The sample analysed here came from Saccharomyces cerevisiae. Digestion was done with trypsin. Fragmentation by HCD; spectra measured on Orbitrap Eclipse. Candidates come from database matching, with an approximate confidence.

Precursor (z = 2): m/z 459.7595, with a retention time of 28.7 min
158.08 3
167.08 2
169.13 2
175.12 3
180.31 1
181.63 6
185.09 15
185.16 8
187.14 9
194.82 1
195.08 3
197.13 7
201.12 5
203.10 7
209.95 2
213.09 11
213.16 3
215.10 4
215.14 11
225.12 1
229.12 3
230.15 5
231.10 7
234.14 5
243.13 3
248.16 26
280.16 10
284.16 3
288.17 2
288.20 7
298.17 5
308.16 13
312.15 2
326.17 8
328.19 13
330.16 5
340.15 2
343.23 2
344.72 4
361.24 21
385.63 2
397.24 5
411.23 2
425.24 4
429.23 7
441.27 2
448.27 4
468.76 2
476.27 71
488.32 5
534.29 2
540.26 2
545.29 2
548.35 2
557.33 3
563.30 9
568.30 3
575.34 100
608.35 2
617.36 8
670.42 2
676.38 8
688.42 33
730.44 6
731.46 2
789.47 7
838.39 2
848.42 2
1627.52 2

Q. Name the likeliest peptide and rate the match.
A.
- ETIVDLTK, probability 0.99

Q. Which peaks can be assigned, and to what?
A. int(IV-CO) 185.16, int(TI-CO) 187.14, int(TI-H2O) 197.13, int(DL-CO) 201.12, a2 203.10, b2-H2O 213.09, int(IV) 213.16, int(VD) 215.10, int(TI) 215.14, int(DL) 229.12, y2-H2O 230.15, b2 231.10, y2 248.16, y5++ 288.17, int(DLT-H2O) 312.15, b3-H2O 326.17, int(IVD) 328.19, int(DLT) 330.16, y3-H2O 343.23, y6++ 344.72, y3 361.24, b4-H2O 425.24, int(TIVD) 429.23, int(IVDL) 441.27, y4 476.27, b5-H2O 540.26, y5-H2O 557.33, y5 575.34, y6-H2O 670.42, y6 688.42, y7 789.47

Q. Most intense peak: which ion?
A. For m/z 575.34, the assignment is y5: the last 5 residues (VDLTK), charge 1+.

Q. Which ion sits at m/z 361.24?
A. m/z 361.24 is due to y3, that is, the last 3 residues (LTK), charge 1+.